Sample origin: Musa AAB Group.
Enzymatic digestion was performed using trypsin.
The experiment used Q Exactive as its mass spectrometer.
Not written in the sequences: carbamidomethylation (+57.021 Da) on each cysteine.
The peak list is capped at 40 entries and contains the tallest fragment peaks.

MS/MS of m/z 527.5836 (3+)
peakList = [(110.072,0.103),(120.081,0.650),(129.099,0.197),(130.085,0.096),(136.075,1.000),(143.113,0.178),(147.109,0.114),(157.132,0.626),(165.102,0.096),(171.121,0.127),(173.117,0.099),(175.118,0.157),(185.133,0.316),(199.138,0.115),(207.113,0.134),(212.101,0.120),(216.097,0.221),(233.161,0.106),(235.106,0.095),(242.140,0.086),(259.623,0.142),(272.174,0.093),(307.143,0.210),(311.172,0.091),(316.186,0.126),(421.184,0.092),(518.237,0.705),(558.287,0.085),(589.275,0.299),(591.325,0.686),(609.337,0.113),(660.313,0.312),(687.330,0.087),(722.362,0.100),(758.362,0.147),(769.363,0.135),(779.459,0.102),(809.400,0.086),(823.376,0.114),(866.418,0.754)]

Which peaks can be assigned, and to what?
307.143: y2, 421.184: y3, 518.237: y4, 259.623: y4^2+, 589.275: y5, 660.313: y6, 823.376: y7, 216.097: b2, 558.287: b6, 687.330: b7, 758.362: b8, 130.085: y1-17, 136.075: imm Y

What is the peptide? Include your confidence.
SQASALEAYAAPNCK
Estimated confidence: very strong, 99%

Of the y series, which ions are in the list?
y2, y3, y4, y5, y6 and y7.

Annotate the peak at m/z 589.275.
m/z 589.275 corresponds to y5, i.e. the last 5 residues (APNCK), charge 1+.